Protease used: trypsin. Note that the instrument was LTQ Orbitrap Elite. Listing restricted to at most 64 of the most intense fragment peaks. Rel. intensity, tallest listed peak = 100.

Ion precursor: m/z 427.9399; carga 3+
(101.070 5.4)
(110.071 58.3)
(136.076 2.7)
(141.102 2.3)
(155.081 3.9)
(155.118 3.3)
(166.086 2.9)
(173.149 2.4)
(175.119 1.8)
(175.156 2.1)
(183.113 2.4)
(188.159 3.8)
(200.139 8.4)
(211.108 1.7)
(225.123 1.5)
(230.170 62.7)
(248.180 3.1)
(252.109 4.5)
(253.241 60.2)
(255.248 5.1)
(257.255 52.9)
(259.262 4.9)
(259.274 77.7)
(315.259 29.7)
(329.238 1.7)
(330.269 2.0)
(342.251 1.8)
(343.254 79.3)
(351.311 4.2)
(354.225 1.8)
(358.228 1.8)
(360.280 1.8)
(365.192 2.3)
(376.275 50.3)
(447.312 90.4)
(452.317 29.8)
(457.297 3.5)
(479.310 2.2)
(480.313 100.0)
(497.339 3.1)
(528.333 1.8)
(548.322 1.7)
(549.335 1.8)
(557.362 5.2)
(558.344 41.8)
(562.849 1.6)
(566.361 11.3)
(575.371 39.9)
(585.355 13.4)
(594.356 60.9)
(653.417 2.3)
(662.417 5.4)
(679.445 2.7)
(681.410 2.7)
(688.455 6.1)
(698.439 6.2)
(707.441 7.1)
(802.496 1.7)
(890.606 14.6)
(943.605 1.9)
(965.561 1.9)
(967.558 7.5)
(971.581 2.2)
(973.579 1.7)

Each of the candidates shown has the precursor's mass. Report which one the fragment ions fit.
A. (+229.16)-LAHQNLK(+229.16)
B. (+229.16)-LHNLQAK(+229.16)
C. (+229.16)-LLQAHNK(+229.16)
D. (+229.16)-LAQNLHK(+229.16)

B

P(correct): 99%
Fragment assignments: 480.313 b2, 447.312 y2, 343.254 b1, 230.170 whole tag, 594.356 b3, 110.071 Imm-H, 376.275 y1, 558.344 y3-NH3, 575.371 y3, 452.317 a2, 315.259 a1, 566.361 a3, 707.441 b4, 688.455 y4, 101.070 Imm-Q, 557.362 y3-H2O, 252.109 internal HN, 679.445 a4, 365.192 internal HNL, 354.225 b4^2, 802.496 y5